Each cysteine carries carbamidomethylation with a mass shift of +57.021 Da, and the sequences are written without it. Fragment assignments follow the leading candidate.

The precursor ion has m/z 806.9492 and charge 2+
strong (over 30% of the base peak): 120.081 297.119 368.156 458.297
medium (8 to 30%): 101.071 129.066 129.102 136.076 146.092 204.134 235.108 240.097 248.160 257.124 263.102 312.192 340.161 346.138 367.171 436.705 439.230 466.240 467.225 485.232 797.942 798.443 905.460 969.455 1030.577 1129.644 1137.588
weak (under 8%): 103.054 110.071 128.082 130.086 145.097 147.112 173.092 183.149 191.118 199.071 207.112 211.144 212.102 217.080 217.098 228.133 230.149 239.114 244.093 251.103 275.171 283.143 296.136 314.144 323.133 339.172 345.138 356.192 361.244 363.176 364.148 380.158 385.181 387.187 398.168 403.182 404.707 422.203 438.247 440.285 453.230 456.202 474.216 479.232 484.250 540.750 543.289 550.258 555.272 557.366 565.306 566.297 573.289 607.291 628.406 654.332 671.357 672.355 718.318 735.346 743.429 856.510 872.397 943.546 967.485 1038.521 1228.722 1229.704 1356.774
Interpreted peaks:
| m/z | ion |
|---|---|
| 147.11 | y1 +K |
| 248.16 | y2 +T |
| 361.24 | y3 +I |
| 458.30 | y4 +P |
| 557.37 | y5 +V |
| 628.41 | y6 +A |
| 743.43 | y7 +D |
| 856.51 | y8 +L |
| 943.55 | y9 +S |
| 1030.58 | y10 +S |
| 1129.64 | y11 +V |
| 1228.72 | y12 +V |
| 1356.77 | y14 +GA |
| 257.12 | b2 +QQ |
| 314.14 | b3 +G |
| 385.18 | b4 +A |
| 484.25 | b5 +V |
| 129.10 | y1-18 |
| 130.09 | y1-17 |
| 230.15 | y2-18 |
| 440.29 | y4-18 |
| 239.11 | b2-18 |
| 240.10 | b2-17 |
| 296.14 | b3-18 |
| 297.12 | b3-17 |
| 367.17 | b4-18 |
| 368.16 | b4-17 |
| 466.24 | b5-18 |
| 467.23 | b5-17 |
| 565.31 | b6-18 |
| 566.30 | b6-17 |
| 967.49 | b10-18 |
| 1038.52 | b11-18 |
| 1137.59 | b12-18 |
| 101.07 | a1 |
| 797.94 | prec-18^2 |
| 129.07 | int GA |
| 183.15 | int PI-28 |
| 211.14 | int PI |
| 228.13 | int GAV |
| 312.19 | int PIT |
| 356.19 | int QGAV |
| 387.19 | int SLDA |
| 403.18 | int SSLD |
| 798.44 | prec-18^2 isotope |
Possible sequences:
- QQGAVVSSLDAVPITK (very strong, 99%)
Monoisotopic mass: 1611.8832 Da
Backbone bonds with an ion: 14 of 15
Source protein: EF-hand domain-containing protein (D9Q98_008245, A0A9D4TGC4)
Location: 12-27
Precursor neutral mass: 1611.884 Da
Residues whose order the peaks leave open: none

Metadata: Sample origin: Chlorella vulgaris. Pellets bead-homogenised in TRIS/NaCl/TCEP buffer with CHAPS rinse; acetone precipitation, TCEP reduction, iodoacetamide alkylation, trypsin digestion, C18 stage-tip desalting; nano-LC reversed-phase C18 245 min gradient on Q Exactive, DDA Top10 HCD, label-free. Conditions of this sample: material: whole cells; treatment: spark discharge; extract: pellet; time: directly processed. The digestion used trypsin. Which instrument and fragmentation? Q Exactive and HCD.